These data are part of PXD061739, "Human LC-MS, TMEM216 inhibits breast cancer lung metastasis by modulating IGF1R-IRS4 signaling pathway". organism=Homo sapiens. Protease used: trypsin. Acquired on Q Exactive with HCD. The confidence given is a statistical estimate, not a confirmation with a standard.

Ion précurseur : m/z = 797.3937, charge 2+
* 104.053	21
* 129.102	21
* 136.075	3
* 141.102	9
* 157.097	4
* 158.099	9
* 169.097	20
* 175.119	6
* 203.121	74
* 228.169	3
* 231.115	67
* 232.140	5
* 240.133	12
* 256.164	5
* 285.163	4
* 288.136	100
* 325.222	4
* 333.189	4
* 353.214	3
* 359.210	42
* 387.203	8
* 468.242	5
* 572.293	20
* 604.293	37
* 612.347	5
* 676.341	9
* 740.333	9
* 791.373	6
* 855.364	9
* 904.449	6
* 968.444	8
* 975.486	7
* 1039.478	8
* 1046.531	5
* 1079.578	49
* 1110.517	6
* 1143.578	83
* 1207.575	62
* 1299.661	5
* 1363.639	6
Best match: MVGVPAALDM[+15.9949]M[+15.9949]LTGR
Confidence in the match: secure
Elemental formula: C66H116N18O21S3 | Theoretical neutral mass: 1592.7725 Da | Cleavages seen: 11 of 14 | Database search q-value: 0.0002 | Protein: Trifunctional enzyme subunit alpha, mitochondrial (HADHA, P40939) | Location: 191-205 | Species: Homo sapiens
What each peak is: {"y1": 175.119, "y2": 232.140, "y3": 333.189, "y6": 740.333, "y7": 855.364, "y8": 968.444, "y9": 1039.478, "y10": 1110.517, "y11": 1207.575, "y11^2": 604.293, "b2": 231.115, "b3": 288.136, "b4": 387.203, "y6-64": 676.341, "y7-64": 791.373, "y8-64": 904.449, "y9-64": 975.486, "y10-64": 1046.531, "y11-64": 1143.578, "y11-64^2": 572.293, "y13-64": 1299.661, "a2": 203.121, "a4": 359.210, "internal VG-28": 129.102, "internal PA-28": 141.102, "internal VG": 157.097, "internal PA": 169.097, "internal PAA": 240.133, "internal VGV": 256.164, "internal PAALD": 468.242, "imm M": 104.053}